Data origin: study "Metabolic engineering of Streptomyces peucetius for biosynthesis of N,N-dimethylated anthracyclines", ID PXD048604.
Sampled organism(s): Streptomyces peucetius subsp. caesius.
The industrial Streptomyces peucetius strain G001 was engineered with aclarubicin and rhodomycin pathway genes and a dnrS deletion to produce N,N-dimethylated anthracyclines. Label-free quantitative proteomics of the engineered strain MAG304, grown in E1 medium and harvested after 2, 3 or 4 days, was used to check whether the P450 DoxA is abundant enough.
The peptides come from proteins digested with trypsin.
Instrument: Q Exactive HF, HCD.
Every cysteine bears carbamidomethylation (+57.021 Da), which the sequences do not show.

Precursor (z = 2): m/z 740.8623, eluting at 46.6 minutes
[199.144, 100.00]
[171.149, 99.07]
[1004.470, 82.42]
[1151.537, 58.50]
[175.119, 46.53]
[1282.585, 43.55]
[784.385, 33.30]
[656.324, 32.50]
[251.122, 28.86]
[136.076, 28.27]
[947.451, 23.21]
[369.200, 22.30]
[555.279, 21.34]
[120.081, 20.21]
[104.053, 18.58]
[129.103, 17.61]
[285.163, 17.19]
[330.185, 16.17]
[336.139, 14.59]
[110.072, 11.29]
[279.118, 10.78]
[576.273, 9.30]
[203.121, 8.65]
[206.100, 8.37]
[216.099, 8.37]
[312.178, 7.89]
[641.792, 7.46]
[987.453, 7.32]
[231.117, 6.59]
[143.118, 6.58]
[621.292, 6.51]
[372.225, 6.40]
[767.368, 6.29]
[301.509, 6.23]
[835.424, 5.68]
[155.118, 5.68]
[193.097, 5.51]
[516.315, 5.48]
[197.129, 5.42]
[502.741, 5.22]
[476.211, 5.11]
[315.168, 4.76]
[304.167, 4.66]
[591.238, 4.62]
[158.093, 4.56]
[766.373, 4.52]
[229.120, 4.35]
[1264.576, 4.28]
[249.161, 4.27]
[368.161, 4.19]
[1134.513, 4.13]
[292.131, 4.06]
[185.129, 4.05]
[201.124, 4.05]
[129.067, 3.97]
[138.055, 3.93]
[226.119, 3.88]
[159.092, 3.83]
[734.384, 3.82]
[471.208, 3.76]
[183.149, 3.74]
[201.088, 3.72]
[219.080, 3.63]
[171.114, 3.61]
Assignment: VVMFGYQTWGHR (0.99)
Mass error: +1.3 ppm
Matched intensity: 81%
Neutral mass: 1479.710 Da
Identified fragments:
104.053: immonium M
110.072: immonium H
120.081: immonium F
136.076: immonium Y
158.093: y1-NH3
159.092: immonium W
171.149: a2
175.119: y1
199.144: b2
203.121: internal VM-CO
231.117: internal VM
251.122: internal MF-CO
279.118: internal MF
292.131: internal YQ
312.178: y2
330.185: b3
336.139: internal MFG
368.161: internal FGY
369.200: y3
502.741: y8^2
555.279: y4
576.273: y9^2
641.792: y10^2
656.324: y5
766.373: y6-H2O
784.385: y6
947.451: y7
987.453: y8-NH3
1004.470: y8
1134.513: y9-NH3
1151.537: y9
1264.576: y10-H2O
1282.585: y10